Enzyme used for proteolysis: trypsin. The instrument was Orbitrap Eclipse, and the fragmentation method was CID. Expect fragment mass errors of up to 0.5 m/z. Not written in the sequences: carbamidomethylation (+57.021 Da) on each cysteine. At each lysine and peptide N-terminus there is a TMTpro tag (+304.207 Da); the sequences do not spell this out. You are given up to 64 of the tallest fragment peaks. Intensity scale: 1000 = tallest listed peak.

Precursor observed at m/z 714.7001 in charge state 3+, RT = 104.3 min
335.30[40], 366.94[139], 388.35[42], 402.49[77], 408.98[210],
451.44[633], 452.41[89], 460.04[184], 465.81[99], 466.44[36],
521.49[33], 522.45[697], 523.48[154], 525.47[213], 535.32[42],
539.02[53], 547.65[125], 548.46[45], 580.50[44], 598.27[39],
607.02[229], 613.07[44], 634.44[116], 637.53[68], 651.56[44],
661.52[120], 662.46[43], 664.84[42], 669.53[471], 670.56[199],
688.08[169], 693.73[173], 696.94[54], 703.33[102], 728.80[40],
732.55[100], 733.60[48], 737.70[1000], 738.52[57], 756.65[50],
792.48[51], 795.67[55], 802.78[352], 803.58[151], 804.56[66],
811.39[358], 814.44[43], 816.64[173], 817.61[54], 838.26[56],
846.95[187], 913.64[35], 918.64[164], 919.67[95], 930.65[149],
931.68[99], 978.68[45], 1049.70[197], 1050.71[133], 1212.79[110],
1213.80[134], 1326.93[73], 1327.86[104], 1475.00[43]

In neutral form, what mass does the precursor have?
Multiplying (m/z − 1.00728) by 3 gives a neutral mass of 2141.078 Da.

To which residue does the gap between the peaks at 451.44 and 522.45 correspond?
A residue mass of 71.04, that of alanine (A), matches the observed gap of 71.01.

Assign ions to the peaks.
335.30 y3++ | 366.94 b4++ | 408.98 y4++ | 451.44 y1 | 452.41 y1 isotope | 460.04 b6++ | 465.81 y5++ | 522.45 y2 | 523.48 y2 isotope | 525.47 b7++ | 547.65 y6++ | 548.46 b2 | 607.02 b8++ | 613.07 y7++ | 651.56 y3-H2O | 661.52 b3 | 662.46 b3 isotope | 669.53 y3 | 696.94 y9-H2O++ | 732.55 b4 | 733.60 b4 isotope | 737.70 b10++ | 816.64 y4 | 817.61 y4 isotope | 913.64 y5-NH3 | 918.64 b6 | 919.67 b6 isotope | 930.65 y5 | 931.68 y5 isotope | 1049.70 b7 | 1050.71 b7 isotope | 1212.79 b8

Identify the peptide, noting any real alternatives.
DQLAADMYNFM(ox)AK, probability 0.99